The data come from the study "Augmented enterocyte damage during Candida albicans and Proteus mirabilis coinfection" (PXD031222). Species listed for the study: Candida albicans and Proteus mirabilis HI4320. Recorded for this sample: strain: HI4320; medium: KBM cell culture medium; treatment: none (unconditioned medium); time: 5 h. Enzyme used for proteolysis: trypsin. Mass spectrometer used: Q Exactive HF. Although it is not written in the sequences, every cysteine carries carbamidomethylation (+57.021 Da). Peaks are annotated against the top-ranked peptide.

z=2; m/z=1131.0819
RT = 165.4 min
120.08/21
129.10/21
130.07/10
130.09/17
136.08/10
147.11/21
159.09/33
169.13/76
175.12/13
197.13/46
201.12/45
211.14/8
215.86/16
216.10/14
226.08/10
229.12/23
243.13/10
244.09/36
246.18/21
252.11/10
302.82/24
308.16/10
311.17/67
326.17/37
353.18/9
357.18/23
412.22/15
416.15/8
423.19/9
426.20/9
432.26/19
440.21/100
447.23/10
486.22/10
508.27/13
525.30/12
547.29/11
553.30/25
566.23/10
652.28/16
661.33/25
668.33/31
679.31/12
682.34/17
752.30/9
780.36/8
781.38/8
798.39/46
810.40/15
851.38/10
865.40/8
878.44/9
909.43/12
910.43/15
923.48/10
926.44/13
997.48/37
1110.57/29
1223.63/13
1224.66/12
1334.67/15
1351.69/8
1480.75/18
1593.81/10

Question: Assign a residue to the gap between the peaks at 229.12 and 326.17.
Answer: The match is proline (P): gap 97.05, residue mass 97.05.

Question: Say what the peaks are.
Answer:
440.21	internal PVNE
311.17	internal PVN
798.39	y6
201.12	a2
997.48	y8
326.17	b3
159.09	immonium W
668.33	b6
1110.57	y9
553.30	internal PVNEI
661.33	y5
357.18	internal NEI
229.12	b2
129.10	y1-H2O
246.18	y2
147.11	y1
432.26	y3
1480.75	y12
130.09	y1-NH3
682.34	internal PVNEIE
1334.67	y11-NH3
926.44	y7
1223.63	y10
909.43	y7-NH3
547.29	y4
1593.81	y13
486.22	internal NEIE
308.16	b3-H2O
416.15	internal NDW

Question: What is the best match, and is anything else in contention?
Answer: DLPVNEIEQLLAQHNDWVK 0.99

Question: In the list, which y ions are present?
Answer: y1, y2, y3, y4, y5, y6, y7, y8, y9, y10, y12 and y13.

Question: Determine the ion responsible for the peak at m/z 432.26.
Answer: The ion y3 gives the peak at m/z 432.26; it corresponds to the last 3 residues (WVK), charge 1+.

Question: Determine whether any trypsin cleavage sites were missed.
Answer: The peptide contains none.